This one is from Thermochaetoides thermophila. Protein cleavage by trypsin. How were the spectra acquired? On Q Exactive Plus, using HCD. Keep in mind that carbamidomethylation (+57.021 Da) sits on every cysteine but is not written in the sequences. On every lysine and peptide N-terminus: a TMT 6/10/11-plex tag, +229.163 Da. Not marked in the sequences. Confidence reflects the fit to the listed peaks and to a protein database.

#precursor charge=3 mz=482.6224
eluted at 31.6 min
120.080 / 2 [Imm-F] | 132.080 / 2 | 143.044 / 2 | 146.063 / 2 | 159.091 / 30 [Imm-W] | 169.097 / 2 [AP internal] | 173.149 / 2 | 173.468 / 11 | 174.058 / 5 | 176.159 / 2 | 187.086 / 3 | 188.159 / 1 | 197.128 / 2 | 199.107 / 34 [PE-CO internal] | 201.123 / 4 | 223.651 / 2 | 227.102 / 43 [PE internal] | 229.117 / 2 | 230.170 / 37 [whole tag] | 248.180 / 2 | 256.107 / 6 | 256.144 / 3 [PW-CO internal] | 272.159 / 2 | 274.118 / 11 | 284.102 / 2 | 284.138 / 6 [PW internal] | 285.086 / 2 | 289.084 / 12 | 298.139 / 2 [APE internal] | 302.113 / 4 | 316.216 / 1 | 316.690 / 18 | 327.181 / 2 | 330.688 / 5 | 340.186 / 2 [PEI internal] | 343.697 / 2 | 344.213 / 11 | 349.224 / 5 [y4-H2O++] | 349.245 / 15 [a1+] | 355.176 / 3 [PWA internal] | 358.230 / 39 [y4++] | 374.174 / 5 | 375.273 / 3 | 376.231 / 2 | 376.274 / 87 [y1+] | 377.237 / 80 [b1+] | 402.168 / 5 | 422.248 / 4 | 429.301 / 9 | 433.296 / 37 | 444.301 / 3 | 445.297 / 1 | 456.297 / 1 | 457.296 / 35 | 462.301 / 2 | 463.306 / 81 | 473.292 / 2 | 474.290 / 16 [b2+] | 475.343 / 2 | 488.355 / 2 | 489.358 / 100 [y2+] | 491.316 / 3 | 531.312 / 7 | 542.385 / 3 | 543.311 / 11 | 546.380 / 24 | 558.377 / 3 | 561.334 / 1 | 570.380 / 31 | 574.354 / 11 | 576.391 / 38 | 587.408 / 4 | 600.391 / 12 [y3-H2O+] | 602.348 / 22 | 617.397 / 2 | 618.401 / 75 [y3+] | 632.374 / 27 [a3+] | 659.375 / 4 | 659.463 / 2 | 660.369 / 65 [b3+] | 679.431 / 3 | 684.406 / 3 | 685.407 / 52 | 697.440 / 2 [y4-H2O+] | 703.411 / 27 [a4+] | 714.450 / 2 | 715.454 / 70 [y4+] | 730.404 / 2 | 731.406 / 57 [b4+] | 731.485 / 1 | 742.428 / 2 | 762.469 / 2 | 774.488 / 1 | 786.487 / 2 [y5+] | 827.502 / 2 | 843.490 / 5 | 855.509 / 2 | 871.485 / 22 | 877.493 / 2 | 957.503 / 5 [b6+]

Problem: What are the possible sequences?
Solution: {"FPWAPEIK": "high, 99%"}

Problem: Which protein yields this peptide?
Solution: Homoserine kinase (CTHT_0062710, G0SE72, Chaetomium thermophilum), residues 208 to 215.

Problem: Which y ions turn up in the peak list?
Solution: y1, y2, y3, y4 and y5.

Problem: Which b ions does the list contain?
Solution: b1, b2, b3, b4 and b6.

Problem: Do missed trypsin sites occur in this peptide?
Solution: No, none.